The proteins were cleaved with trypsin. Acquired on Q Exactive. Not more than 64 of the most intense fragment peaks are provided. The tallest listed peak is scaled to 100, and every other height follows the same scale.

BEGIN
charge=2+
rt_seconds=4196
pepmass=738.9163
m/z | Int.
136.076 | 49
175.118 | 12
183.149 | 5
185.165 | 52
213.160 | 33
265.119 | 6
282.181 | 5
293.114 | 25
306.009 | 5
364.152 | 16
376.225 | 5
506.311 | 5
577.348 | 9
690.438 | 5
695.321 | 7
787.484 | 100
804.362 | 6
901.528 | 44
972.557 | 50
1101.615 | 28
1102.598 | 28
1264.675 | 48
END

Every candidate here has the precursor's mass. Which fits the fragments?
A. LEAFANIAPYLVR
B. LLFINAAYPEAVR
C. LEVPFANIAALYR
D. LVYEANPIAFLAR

LVYEANPIAFLAR (D).

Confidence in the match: 99%
Ion assignments: 136.076 = imm Y, 175.118 = y1, 185.165 = a2, 213.160 = b2, 265.119 = int(YE-CO), 282.181 = int(PIA), 293.114 = int(YE), 364.152 = int(YEA), 376.225 = b3, 506.311 = y4, 577.348 = y5, 690.438 = y6, 787.484 = y7, 901.528 = y8, 972.557 = y9, 1101.615 = y10, 1264.675 = y11